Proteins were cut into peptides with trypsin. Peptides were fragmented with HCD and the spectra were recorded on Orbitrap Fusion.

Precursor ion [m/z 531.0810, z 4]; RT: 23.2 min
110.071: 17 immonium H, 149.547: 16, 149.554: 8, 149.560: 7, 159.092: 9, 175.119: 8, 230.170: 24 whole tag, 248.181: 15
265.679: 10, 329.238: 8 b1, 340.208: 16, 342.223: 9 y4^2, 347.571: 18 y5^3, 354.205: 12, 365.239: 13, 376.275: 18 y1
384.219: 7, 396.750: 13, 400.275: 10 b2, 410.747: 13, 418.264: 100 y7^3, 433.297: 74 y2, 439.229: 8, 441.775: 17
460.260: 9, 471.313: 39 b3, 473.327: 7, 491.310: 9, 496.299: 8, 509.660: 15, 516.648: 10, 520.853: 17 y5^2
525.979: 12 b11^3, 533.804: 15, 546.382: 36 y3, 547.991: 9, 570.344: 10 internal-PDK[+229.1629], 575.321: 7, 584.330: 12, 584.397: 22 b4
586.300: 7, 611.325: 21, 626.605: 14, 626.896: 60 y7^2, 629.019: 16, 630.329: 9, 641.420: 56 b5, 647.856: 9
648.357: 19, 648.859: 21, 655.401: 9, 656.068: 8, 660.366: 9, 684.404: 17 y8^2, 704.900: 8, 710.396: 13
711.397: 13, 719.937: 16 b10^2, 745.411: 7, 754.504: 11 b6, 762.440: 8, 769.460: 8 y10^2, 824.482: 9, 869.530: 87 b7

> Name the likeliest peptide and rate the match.
[+229.1629]-VAALGLDPDK[+229.1629]HLGK[+229.1629]
Probability correct: 99%

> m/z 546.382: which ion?
That's y3 at m/z 546.382, in other words the last 3 residues (LGK), charge 1+.

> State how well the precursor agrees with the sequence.
The calculated m/z equals 531.0804; accordingly, the error equals +1.1 ppm.

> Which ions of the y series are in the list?
y1, y2, y3, y4, y5, y7, y8 and y10.